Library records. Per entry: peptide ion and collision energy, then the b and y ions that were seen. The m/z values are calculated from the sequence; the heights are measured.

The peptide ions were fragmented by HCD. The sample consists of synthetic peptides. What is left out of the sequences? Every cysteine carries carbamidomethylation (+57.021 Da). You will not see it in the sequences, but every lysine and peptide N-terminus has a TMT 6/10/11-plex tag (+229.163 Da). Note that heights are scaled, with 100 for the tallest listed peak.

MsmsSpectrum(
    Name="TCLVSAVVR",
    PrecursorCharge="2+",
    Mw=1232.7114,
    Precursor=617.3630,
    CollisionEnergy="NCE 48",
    data={175.1190: (100, "y1+"), 274.1874: (10, "y2+"), 331.2179: (19, "b1+"), 373.2558: (4, "y3+"), 444.2929: (5, "y4+"), 491.2485: (43, "b2+"), 531.3250: (6, "y5+"), 604.3326: (31, "b3+"), 630.3933: (4, "y6+"), 703.4010: (18, "b4+"), 743.4774: (3, "y7+"), 790.4330: (21, "b5+"), 861.4702: (7, "b6+"), 903.5081: (4, "y8+"), 960.5386: (2, "b7+")}
)

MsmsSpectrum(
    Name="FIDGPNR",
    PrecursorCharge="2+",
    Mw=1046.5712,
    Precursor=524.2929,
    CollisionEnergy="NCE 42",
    data={175.1190: (36, "y1+"), 377.2386: (19, "b1+"), 386.2146: (3, "y3+"), 443.2361: (100, "y4+"), 490.3227: (11, "b2+"), 558.2631: (3, "y5+"), 605.3496: (39, "b3+"), 662.3711: (21, "b4+"), 671.3471: (3, "y6+")}
)

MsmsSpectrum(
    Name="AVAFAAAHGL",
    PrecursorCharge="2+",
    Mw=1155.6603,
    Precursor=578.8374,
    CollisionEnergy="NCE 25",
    data={301.2073: (3, "b1+"), 326.1823: (49, "y3+"), 397.2194: (8, "y4+"), 400.2757: (2, "b2+"), 468.2565: (3, "y5+"), 484.7794: (100, "b8++"), 513.2901: (67, "b9++"), 539.2936: (2, "y6+"), 618.3813: (5, "b4+"), 689.4184: (7, "b5+"), 757.3992: (1, "y8+"), 760.4555: (16, "b6+"), 831.4926: (54, "b7+")}
)

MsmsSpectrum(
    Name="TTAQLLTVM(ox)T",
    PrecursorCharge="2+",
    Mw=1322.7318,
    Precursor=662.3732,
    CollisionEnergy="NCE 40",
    data={120.0655: (1, "y1+"), 267.1009: (23, "y2+"), 331.2179: (8, "b1+"), 366.1693: (2, "y3+"), 432.2656: (11, "b2+"), 503.3027: (28, "b3+"), 631.3613: (100, "b4+"), 744.4453: (59, "b5+"), 857.5294: (15, "b6+"), 958.5771: (6, "b7+")}
)